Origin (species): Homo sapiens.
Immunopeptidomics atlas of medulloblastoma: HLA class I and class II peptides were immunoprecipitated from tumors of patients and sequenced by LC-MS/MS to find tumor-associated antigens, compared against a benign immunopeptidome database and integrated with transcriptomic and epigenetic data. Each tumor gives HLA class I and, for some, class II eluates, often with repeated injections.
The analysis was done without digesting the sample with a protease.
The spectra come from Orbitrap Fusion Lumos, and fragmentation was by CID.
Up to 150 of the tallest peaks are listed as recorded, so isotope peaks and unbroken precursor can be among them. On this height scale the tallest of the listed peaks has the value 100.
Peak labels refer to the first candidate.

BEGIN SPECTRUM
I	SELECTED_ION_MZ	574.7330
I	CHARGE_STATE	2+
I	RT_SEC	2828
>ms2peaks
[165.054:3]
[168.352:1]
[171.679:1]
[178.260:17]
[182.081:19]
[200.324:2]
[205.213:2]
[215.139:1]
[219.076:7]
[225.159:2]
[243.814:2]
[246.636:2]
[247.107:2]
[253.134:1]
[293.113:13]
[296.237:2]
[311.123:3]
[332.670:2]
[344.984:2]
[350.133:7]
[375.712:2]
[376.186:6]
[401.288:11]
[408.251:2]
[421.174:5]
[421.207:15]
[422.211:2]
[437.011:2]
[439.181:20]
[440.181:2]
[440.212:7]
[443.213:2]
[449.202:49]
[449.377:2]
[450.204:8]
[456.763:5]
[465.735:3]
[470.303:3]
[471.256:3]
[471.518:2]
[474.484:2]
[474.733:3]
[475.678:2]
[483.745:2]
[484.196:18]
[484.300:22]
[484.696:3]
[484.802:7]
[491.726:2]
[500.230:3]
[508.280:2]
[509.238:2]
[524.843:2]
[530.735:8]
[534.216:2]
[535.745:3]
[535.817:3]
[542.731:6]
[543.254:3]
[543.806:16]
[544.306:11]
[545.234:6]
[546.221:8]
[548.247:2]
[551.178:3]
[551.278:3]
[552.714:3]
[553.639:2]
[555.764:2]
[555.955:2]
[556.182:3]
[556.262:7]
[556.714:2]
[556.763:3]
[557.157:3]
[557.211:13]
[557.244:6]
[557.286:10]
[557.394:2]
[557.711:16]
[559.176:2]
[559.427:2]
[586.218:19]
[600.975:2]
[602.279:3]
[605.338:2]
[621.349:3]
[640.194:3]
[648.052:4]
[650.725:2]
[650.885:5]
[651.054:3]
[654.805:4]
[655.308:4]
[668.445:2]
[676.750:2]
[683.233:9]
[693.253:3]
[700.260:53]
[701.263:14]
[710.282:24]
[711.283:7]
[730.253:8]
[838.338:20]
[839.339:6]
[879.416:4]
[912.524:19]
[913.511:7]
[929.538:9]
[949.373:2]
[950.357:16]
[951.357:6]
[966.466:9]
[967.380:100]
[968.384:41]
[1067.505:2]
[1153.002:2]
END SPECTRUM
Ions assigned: 182.081 [y(1) +Y], 311.123 [y(2) +E], 439.181 [y(3) +Q], 586.218 [y(4) +M(ox)], 700.260 [y(5) +N], 350.133 [b(3) +FSD], 449.202 [b(4) +V], 710.282 [b(6) +NM(ox)], 838.338 [b(7) +Q], 967.380 [b(8) +E], 293.113 [y(2)-H2O], 421.174 [y(3)-H2O], 683.233 [y(5)-NH3], 545.234 [b(5)-H2O], 546.221 [b(5)-NH3], 693.253 [b(6)-NH3], 949.373 [b(8)-H2O], 950.357 [b(8)-NH3], 421.207 [a(4)], 542.731 [prec-CH4SO²⁺], 422.211 [a(4)+i], 440.181 [y(3)+i], 450.204 [b(4)+i], 701.263 [y(5)+i], 711.283 [b(6)+i], 839.339 [b(7)+i], 951.357 [b(8)-NH3+i], 968.384 [b(8)+i]
What it could be: {"FSDVNM(ox)QEY": "99%"}
Modified residues: oxidation on M6; Error: +2.0 ppm; Intensity explained: 55%; Protein: Nuclear autoantigen Sp-100 (SP100, P23497); Protein positions: 126-134